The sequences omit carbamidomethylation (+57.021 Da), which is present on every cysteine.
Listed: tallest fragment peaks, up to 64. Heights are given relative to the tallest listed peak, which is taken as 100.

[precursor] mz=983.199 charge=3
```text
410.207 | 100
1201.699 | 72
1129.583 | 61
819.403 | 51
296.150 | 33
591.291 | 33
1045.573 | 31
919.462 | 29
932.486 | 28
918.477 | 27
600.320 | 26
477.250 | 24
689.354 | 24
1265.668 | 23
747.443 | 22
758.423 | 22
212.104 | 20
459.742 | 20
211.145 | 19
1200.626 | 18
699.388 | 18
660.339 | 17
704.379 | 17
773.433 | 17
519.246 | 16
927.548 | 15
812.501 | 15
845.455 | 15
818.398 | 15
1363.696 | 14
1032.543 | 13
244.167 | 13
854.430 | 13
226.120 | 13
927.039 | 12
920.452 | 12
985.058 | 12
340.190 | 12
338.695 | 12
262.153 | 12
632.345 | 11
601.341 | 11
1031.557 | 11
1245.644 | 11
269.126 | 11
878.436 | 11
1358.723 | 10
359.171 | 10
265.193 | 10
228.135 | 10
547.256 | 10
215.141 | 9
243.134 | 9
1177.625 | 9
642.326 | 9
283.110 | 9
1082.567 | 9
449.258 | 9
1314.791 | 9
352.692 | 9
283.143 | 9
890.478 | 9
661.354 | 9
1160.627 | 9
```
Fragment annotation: 211.145 (b2-NH3), 226.120 (PGA internal), 519.246 (y5), 547.256 (PGATGY internal), 600.320 (b5), 689.354 (y7), 699.388 (b6), 818.398 (y8), 1032.543 (y10), 1082.567 (b11), 1129.583 (y11), 1200.626 (y12), 1245.644 (b12), 1358.723 (b13), 1363.696 (y13)
Assignment: VKWDAVPGATGYLILYAPLTEGLAGDEK
ID confidence: 0.90
PTMs: none; Calculated mass: 2946.5379 Da; Explained intensity: 23%; Measured neutral mass: 2946.575 Da

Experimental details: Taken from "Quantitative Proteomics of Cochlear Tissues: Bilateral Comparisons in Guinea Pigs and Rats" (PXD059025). The study's record names Rattus norvegicus and Cavia porcellus. Whole cochlear tissue from healthy guinea pigs and rats was profiled by label-free proteomics to build a cochlear proteome for each species and to compare protein expression between left and right ears. Proteins were separated by SDS-PAGE and gel slices analysed separately; only a subset of gel-slice runs from one animal per species is present here. Experimental condition: run type: fraction series; material: cochlea (whole tissue); health: healthy; extract: SDS-PAGE in-gel trypsin digest; fraction: gel slice 2. Proteolysis was carried out with trypsin. Setup: Q Exactive, HCD.